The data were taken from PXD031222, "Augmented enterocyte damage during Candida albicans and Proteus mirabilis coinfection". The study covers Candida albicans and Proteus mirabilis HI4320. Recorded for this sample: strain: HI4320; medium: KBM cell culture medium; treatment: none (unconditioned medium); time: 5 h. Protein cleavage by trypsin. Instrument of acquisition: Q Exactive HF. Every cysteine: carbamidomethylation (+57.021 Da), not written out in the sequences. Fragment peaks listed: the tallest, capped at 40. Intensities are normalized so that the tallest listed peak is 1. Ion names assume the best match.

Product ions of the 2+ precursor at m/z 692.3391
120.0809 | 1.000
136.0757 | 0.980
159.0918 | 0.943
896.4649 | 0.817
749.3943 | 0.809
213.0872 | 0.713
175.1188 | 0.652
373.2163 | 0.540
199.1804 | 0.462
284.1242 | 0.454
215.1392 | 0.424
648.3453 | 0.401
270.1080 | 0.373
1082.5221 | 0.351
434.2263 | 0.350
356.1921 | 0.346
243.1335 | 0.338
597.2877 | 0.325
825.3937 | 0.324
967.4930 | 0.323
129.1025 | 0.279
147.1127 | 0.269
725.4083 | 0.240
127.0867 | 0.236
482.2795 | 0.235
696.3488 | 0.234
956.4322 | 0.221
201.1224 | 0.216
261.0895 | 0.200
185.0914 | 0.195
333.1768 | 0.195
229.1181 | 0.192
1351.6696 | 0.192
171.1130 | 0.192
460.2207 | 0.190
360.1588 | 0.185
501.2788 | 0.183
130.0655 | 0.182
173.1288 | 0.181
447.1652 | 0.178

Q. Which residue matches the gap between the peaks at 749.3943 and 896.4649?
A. The interval measures 147.0706 and matches phenylalanine (F), residue mass 147.0684.

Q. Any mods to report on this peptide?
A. None.

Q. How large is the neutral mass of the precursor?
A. The expression (m/z − 1.00728) × 2 evaluates to 1382.664 Da.

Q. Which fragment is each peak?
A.
175.12 y1 +R
373.22 y3 +PT
501.28 y4 +Q
648.35 y5 +F
749.39 y6 +T
896.46 y7 +F
967.49 y8 +A
1082.52 y9 +D
356.19 y3-NH3
270.11 GPD internal
284.12 PDA internal
120.08 F immonium

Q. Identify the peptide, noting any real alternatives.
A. FGPDAFTFQPTR (confidence 99%)
Probable second peptide in the scan: IEWMEVYTGEK/2 at m/z 692.83, with y1 147.11, b2 243.13, y3 333.18, y4 434.23, y5 597.29, y7 825.39, y8 956.43